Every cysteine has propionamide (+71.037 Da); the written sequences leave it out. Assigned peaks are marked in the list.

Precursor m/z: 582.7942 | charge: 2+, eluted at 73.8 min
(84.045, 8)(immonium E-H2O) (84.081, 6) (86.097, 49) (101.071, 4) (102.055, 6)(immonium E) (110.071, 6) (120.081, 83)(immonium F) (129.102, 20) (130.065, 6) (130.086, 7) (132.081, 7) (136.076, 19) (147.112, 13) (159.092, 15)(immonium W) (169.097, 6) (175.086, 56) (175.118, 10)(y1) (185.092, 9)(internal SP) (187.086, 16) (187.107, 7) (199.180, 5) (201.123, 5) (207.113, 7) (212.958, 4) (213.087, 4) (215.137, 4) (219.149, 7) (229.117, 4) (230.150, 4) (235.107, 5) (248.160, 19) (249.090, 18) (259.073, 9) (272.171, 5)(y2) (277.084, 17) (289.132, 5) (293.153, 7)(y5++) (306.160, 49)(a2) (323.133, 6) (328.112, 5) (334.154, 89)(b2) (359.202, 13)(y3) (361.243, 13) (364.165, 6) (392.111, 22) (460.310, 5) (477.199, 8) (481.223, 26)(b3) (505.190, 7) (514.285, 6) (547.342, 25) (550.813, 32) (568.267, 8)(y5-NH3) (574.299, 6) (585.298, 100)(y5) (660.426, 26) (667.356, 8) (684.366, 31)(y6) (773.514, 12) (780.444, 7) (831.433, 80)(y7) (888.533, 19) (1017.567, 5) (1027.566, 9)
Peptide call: FWFVPESPR
How sure: 0.99
Modifications: none; Chemical formula: C58H77N13O13; Calculated mass: 1163.5764 Da; Share of listed intensity explained: 49%; Bonds covered: 6 of 8; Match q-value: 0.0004; Source protein: Solute carrier family 22 member 1 (SLC22A1, A7MBE0); Location: 274-282; Protein's organism: Bos taurus
Likely interfering peptide: M(ox)EDILSVLTK (2+, m/z 582.82): 147.112 is y1 | 248.160 is y2 | 277.084 is b2 | 361.243 is y3 | 392.111 is b3 | 460.310 is y4 | 547.342 is y5 | 660.426 is y6 | 773.514 is y7 | 888.533 is y8

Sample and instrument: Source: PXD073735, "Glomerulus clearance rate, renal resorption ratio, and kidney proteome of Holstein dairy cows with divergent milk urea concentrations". The sample was prepared from Bos taurus. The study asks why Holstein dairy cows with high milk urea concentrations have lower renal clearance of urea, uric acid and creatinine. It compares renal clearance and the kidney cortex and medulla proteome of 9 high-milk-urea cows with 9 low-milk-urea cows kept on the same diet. Sample conditions: strain: German Holstein; material: kidney cortex and medulla; medium: total mixed ration, 15% crude protein. Enzyme used for proteolysis: trypsin. Acquisition was done on Q Exactive HF.